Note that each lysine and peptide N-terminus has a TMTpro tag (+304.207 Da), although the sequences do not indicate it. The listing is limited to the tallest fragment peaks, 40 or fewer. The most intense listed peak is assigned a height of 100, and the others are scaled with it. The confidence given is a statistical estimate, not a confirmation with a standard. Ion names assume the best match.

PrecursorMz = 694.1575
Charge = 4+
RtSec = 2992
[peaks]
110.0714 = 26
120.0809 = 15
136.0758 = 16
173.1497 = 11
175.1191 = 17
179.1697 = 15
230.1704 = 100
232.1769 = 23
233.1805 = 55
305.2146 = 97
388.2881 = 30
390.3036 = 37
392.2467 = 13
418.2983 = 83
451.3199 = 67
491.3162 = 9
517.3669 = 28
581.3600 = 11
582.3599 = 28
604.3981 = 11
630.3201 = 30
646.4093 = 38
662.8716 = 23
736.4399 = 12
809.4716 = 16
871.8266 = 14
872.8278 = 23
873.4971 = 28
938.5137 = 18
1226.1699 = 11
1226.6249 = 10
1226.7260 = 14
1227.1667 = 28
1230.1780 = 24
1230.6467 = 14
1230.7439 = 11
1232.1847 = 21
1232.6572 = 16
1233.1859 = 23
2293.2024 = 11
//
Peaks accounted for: 451.3199 = y1, 582.3599 = y2, 418.2983 = b1, 517.3669 = b2, 646.4093 = b3, 809.4716 = b4, 938.5137 = b5, 390.3036 = a1, 136.0758 = immonium Y, 305.2146 = cleaved tag
Peptide candidates: {"IVEYEKEMEKMK": "confident"}
Precursor error: +3.5 ppm
Precursor neutral mass: 2772.601 Da
Order not fixed by the main ion series: K6-K10

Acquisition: Organism of origin: Homo sapiens. Sample details: strain: LNCaP; material: nuclear lysate. The proteins underwent trypsin digestion. Spectra from Orbitrap Exploris 480, fragmentation method HCD.